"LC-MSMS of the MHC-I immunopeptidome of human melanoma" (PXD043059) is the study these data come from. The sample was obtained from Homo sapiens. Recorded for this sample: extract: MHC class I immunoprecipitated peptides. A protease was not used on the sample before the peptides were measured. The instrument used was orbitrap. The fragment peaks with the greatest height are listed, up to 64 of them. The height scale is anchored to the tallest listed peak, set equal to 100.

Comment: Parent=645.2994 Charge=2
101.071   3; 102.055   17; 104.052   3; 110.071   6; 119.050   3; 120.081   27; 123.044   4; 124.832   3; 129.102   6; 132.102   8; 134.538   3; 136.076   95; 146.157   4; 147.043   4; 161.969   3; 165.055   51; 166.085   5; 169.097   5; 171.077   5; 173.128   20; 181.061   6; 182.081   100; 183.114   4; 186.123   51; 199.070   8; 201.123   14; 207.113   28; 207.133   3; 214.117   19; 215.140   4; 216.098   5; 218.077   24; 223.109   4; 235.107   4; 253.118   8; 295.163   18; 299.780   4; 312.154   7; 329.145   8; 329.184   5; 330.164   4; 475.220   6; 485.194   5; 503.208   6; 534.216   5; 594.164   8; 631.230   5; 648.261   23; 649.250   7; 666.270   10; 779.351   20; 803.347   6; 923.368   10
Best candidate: NVDSSYLESLY (99%)
Mods: none
Molecular formula: C57H84N12O22
Error: +1.5 ppm
Explained intensity: 59%
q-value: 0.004
Protein: Zinc finger CCCH-type antiviral protein 1 (ZC3HAV1, Q7Z2W4)
Residues: 632-642
Species: Homo sapiens
Order taken from the database: N1-V2, E8-S9
Fragment assignments:
182.08 → y1 +Y
295.16 → y2 +L
214.12 → b2 +NV
329.15 → b3 +D
503.21 → b5 +SS
666.27 → b6 +Y
779.35 → b7 +L
485.19 → b5-H2O
648.26 → b6-H2O
649.25 → b6-NH3
186.12 → a2
173.13 → internal SL-CO
201.12 → internal SL
312.15 → internal LES-H2O
330.16 → internal LES
102.06 → Imm-E
136.08 → Imm-Y